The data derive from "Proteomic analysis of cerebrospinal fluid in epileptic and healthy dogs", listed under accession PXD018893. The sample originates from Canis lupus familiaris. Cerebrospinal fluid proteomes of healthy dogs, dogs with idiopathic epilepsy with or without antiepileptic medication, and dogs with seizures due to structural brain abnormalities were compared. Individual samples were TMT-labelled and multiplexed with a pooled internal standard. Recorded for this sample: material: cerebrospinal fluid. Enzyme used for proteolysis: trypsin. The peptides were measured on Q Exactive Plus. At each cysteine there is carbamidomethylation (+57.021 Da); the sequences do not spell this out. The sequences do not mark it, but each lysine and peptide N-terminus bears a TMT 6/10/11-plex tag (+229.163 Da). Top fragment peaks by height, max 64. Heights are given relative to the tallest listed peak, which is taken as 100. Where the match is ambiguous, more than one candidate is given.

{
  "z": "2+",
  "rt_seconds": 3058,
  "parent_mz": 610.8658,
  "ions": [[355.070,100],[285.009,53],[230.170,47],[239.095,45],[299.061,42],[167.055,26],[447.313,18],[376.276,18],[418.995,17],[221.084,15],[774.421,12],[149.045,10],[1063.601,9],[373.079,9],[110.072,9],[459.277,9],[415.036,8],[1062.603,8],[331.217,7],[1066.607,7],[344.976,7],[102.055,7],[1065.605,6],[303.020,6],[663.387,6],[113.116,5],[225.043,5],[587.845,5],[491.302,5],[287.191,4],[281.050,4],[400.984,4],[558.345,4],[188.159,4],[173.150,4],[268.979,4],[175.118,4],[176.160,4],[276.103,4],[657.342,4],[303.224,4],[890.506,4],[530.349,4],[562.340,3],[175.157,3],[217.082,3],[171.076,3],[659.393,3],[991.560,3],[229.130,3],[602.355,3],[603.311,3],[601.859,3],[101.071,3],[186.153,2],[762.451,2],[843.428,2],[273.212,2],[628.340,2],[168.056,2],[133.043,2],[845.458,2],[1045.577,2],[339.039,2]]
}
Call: TQVTDAK
Posterior probability: 0.99
Runners-up: none close
Mods: only the fixed ones
Precursor error: -0.6 ppm
Observed mass: 1219.717 Da
Residues the ladder does not order: none
Assigned peaks: immonium Q (101.07); cleaved tag (230.17); a1 (303.22); b1 (331.22); y1 (376.28); y2 (447.31); b2 (459.28); a3 (530.35); b3 (558.35); y3 (562.34); precursor-H2O(2+) (601.86); precursor-NH3(2+) (602.36); b4 (659.39); y4 (663.39); y5 (762.45); b5 (774.42); b6 (845.46); y6 (890.51)